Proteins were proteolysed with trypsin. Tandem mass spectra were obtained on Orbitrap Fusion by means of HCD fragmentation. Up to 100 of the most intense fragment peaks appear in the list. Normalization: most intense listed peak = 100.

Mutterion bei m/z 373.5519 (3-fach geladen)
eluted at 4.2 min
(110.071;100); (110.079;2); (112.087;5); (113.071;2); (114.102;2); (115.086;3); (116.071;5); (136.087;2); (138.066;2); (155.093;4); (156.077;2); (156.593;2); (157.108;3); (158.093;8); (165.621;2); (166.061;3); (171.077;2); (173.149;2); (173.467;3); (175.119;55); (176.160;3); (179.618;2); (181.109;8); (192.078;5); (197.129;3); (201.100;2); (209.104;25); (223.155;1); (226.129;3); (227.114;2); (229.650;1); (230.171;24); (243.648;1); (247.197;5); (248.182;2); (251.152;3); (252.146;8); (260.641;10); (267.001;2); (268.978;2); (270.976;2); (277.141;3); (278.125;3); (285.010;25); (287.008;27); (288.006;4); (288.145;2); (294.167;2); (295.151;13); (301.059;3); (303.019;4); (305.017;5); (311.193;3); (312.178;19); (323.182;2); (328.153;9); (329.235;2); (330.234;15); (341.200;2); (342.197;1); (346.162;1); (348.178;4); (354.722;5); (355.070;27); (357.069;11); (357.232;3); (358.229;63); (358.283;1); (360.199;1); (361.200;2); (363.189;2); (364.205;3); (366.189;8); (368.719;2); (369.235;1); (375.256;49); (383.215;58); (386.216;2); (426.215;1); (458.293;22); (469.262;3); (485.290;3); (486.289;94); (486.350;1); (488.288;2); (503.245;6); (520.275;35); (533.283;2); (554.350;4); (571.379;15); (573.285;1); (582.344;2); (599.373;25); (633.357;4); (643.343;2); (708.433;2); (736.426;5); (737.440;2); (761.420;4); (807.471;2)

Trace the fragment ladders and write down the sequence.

Precursor m/z 373.5519, charge 3+, neutral mass 1117.634 Da.

The y ions, taken from the C-terminus, build up from water plus a proton (19.018):
y1 175.119: +156.101 = R
y2 312.178: +137.059 = H
y3 383.215: +71.037 = A
y4 520.275: +137.060 = H
y5 633.357: +113.082 = L/I
y6 761.420: +128.063 = Q
Mass difference, last y ion to MH+: 357.22 = Q with the terminal +229.16

b ions: N-terminus first, starting mass one proton (1.007):
b1 358.229: +357.222 = Q with the terminal +229.16
b2 486.289: +128.060 = Q
b3 599.373: +113.084 = L/I
b4 736.426: +137.053 = H
b5 807.471: +71.045 = A
MH+ less water exceeds the last b ion by 293.16, corresponding to a gap, perhaps H + R

Peptide: (tmt)-QQLHAHR | calculated mass: 1117.631 Da. The masses do not tell L from I, so that choice is not read from the ladders.

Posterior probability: 0.99
Ion assignments: y1 175.119, y2 312.178, y2 2+ 156.593, y3 383.215, y4 520.275, y4 2+ 260.641, y5 633.357, y6 761.420, b1 358.229, b2 486.289, b3 599.373, b4 736.426, b4 2+ 368.719, b5 807.471, y1-H2O 157.108, y1-NH3 158.093, y2-H2O 294.167, y2-NH3 295.151, y3-NH3 366.189, y4-NH3 503.245, b2-NH3 469.262, b3-NH3 582.344, a1 330.234, a2 458.293, a3 571.379, a4 708.433, int(HA-CO) 181.109, int(HA) 209.104, int(LH-CO) 223.155, int(LH) 251.152, int(HAH) 346.162, immonium H 110.071, immonium R-NH3 112.087, cleaved tag 230.171